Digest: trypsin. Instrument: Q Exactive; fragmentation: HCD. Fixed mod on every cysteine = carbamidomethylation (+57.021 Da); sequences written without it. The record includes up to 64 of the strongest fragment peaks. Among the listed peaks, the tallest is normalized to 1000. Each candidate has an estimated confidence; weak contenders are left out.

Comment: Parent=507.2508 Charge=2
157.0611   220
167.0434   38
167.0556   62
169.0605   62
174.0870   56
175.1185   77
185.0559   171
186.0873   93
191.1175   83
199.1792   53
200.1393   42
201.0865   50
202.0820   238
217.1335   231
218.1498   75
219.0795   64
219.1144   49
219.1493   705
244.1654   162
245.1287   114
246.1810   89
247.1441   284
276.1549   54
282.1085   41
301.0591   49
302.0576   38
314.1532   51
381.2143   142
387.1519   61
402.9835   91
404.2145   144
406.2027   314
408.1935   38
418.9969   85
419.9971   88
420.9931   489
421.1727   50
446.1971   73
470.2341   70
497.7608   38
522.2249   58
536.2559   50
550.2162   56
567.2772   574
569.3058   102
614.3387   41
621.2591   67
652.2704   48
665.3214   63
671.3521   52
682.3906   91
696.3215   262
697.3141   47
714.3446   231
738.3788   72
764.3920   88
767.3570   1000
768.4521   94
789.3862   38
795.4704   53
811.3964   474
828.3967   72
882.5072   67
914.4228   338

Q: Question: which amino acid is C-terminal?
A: Lysine, symbol K.

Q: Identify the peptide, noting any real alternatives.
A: VFAEGEYAK (prob. 99%)

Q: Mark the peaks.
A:
  767.3570 y7
  219.1493 a2
  567.2772 y5
  914.4228 y8
  247.1441 b2
  696.3215 y6
  381.2143 y3
  218.1498 y2
  387.1519 AEGE internal
  421.1727 GEYA internal
  200.1393 y2-H2O

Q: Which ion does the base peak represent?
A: The identity of the m/z 767.3570 peak is y7: the last 7 residues (AEGEYAK), charge 1+.

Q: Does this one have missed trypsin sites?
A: The peptide contains none.